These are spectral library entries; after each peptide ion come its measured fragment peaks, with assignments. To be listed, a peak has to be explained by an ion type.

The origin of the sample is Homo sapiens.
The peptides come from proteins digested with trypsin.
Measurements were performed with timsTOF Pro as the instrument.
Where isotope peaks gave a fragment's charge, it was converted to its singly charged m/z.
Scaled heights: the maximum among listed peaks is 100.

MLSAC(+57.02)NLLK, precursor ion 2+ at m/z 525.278
(217.135,3%) [a2] (332.165,2%) [b3] (388.165,4%) [int(C(+57.02)NL)] (459.200,2%) [int(AC(+57.02)NL)] (487.322,8%) [y4] (501.248,3%) [int(C(+57.02)NLL)] (516.273,3%) [precursor-H2O 2+] (647.356,5%) [y5]
(718.394,8%) [y6] (805.422,100%) [y7] (900.492,2%) [y8-H2O] (918.510,23%) [y8]
Match probability: 99%

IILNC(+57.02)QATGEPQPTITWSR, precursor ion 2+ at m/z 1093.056
(262.147,5%) [y2] (448.228,14%) [y3] (454.303,6%) [b4] (474.177,4%) [int(NC(+57.02)QA)] (549.278,54%) [y4] (614.332,7%) [b5] (662.360,10%) [y5] (742.387,12%) [b6]
(813.424,10%) [b7] (860.467,44%) [y7] (914.479,10%) [b8] (1085.573,84%) [y9] (1100.551,30%) [b10] (1271.640,5%) [y11] (1372.697,9%) [y12] (1443.725,4%) [y13]
(1714.792,3%) [y15-NH3] (1958.949,17%) [y17] (2185.107,100%) [precursor]
Match probability: 99%